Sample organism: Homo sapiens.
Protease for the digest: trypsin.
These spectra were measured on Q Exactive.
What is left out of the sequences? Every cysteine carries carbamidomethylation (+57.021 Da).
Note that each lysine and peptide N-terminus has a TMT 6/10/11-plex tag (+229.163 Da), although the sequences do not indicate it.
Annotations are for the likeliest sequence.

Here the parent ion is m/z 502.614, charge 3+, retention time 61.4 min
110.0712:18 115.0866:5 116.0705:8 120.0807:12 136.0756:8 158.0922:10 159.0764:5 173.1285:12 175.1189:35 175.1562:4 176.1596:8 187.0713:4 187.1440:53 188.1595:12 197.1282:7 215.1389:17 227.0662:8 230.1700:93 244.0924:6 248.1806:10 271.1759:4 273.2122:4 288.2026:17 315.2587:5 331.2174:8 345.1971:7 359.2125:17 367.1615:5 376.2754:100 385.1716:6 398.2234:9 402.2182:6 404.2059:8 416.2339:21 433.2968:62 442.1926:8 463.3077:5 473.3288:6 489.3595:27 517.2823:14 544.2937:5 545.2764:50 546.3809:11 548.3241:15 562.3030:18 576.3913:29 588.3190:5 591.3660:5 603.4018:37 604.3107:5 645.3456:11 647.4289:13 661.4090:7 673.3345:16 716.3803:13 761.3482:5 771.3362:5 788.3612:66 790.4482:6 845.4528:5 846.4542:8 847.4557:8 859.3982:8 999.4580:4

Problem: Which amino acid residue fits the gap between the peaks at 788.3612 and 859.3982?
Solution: The peaks are 71.0370 apart, matching alanine (A) with residue mass 71.0371.

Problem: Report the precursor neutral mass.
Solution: Take the m/z, subtract 1.00728, multiply what remains by 3, and you get 1504.820 Da.

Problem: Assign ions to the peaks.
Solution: 376.2754: y1, 489.3595: y2, 576.3913: y3, 647.4289: y4, 359.2125: b1, 416.2339: b2, 545.2764: b3, 673.3345: b4, 788.3612: b5, 859.3982: b6, 398.2234: b2-18, 771.3362: b5-17, 999.4580: b8-18, 331.2174: a1, 517.2823: a3, 230.1700: intact tag

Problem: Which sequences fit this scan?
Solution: EGEQDAASLK, very strong, 99%